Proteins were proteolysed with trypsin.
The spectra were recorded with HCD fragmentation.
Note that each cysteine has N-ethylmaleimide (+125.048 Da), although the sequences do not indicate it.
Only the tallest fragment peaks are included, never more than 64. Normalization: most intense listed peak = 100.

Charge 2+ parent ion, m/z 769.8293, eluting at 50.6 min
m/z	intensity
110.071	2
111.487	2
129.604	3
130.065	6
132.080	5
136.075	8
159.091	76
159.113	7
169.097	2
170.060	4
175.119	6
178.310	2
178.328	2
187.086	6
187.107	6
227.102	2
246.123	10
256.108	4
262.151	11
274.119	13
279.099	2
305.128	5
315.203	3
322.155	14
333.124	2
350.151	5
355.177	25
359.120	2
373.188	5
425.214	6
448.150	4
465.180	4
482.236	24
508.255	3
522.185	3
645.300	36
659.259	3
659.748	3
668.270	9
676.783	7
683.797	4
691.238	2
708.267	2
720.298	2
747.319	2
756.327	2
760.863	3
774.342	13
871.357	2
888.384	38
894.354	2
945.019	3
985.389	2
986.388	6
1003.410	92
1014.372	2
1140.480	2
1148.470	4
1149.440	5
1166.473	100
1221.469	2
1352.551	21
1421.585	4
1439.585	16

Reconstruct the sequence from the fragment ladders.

Precursor m/z = 769.8293, charge = 2+, neutral mass = 1537.644 Da.

From the C-terminus, the y series, with water plus one proton (19.018) as its origin:
y1 175.119: +156.101 = R
y2 262.151: +87.032 = S
y3 425.214: +163.063 = Y
y4 482.236: +57.022 = G
y5 645.300: +163.064 = Y
y6 774.342: +129.042 = E
y7 888.384: +114.042 = N
y8 1003.410: +115.026 = D
y9 1166.473: +163.063 = Y
y10 1352.551: +186.078 = W
y11 1439.585: +87.034 = S
From the final y ion to the full peptide (MH+): 99.07 = V

b ladder from the N-terminus, baseline proton = 1.007:
b2 187.107: +186.100 = maybe S + V; order not shown
b3 373.188: +186.081 = W
b? 894.354: +521.166 = residues left unassigned

matched_peptide = VSWYDNEYGYSR; calculated_mass = 1537.647 Da.

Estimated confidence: 99%
Peaks accounted for: 1166.473 y9 | 1003.410 y8 | 159.091 imm(W) | 888.384 y7 | 645.300 y5 | 355.177 b3-H2O | 482.236 y4 | 1352.551 y10 | 1439.585 y11 | 322.155 internal-WY-CO | 274.119 internal-SW | 774.342 y6 | 262.151 y2 | 246.123 internal-SW-CO | 668.270 y10-NH3^2 | 136.075 imm(Y) | 676.783 y10^2 | 159.113 a2 | 175.119 y1 | 986.388 y8-NH3 | 425.214 y3 | 187.107 b2 | 350.151 internal-WY | 373.188 b3 | 1149.440 y9-NH3 | 465.180 internal-WYD | 256.108 internal-SW-H2O | 1421.585 y11-H2O | 1148.470 y9-H2O | 522.185 internal-YDNE | 756.327 y6-H2O | 720.298 y11^2 | 871.357 y7-NH3 | 169.097 b2-H2O | 359.120 internal-DNE | 894.354 b7 | 279.099 internal-YD